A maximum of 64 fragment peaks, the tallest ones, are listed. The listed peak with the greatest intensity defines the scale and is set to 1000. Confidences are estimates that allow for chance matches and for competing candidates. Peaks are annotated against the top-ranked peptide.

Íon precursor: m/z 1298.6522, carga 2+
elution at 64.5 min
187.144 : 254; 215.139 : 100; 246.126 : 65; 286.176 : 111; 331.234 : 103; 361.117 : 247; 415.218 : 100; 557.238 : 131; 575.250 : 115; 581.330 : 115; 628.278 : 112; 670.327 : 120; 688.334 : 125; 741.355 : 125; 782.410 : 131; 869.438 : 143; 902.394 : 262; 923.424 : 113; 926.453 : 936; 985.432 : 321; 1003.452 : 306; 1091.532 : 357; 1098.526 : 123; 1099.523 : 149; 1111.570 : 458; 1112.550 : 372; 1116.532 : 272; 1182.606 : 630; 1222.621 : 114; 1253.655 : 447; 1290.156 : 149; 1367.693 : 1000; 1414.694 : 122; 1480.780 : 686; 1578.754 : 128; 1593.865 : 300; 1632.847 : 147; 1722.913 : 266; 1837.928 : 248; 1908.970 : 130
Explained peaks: y3 = 331.234, y5 = 581.330, y7 = 782.410, y8 = 869.438, y9 = 926.453, y10 = 1111.570, y11 = 1182.606, y12 = 1253.655, y13 = 1367.693, y14 = 1480.780, y15 = 1593.865, y16 = 1722.913, y17 = 1837.928, y18 = 1908.970, y20^2 = 1091.532, b2 = 215.139, b3 = 286.176, b4 = 415.218, b5 = 575.250, b6 = 688.334, b9 = 1003.452, b10 = 1116.532, b13 = 1414.694, b5-18 = 557.238, b6-18 = 670.327, b7-18 = 741.355, b9-18 = 985.432, b10-18 = 1098.526, a2 = 187.144, precursor-17^2 = 1290.156, int AEC(cam) = 361.117, b10-18 13C = 1099.523
Best hit: TIAEC(cam)LADELINAAK(cam)GSSNSYAIK
Probability: 90%
Other candidates: none in contention
Calculated mass: 2595.2850 Da | Intensity explained: 87% | Backbone bonds with an ion: 18 of 23 | Source protein: Small ribosomal subunit protein uS7 (RPS5, P46782) | Organism: Homo sapiens | Observed mass: 2595.290 Da

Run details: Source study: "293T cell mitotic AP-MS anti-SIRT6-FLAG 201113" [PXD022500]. Species sampled: Homo sapiens. Sample conditions: strain: HEK293T; material: cells; treatment: paclitaxel (mitotic arrest); time: mitosis; medium: DMEM with 10% fetal bovine serum; extract: anti-FLAG immunoprecipitation, in-gel digest. Enzyme: trypsin. Which instrument and fragmentation? Q Exactive HF and HCD.